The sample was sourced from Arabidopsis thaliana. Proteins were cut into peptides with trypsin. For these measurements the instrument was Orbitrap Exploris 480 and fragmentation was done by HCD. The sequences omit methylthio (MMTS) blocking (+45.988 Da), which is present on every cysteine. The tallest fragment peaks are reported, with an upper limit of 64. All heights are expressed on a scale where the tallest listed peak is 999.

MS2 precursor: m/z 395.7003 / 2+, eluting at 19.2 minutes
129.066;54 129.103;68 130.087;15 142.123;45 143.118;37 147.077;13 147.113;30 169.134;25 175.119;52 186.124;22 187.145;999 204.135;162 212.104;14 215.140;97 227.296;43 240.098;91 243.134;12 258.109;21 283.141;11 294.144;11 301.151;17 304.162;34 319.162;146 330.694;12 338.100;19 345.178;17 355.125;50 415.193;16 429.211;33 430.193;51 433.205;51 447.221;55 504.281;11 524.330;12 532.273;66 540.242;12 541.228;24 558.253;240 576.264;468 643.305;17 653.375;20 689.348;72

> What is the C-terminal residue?
K = lysine.

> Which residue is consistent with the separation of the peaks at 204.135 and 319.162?
The residue matching the gap of 115.027 is aspartate (D), residue mass 115.027.

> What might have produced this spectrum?
TIEQDGK
Probability correct: 99%

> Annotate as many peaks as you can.
129.103,y1-H2O+
130.087,y1-NH3+
147.113,y1+
186.124,y2-H2O+
187.145,a2+
204.135,y2+
215.140,b2+
240.098,EQ-H2O internal
243.134,IE internal
258.109,EQ internal
301.151,y3-H2O+
319.162,y3+
345.178,y6++
429.211,y4-H2O+
430.193,y4-NH3+
447.221,y4+
558.253,y5-H2O+
576.264,y5+
689.348,y6+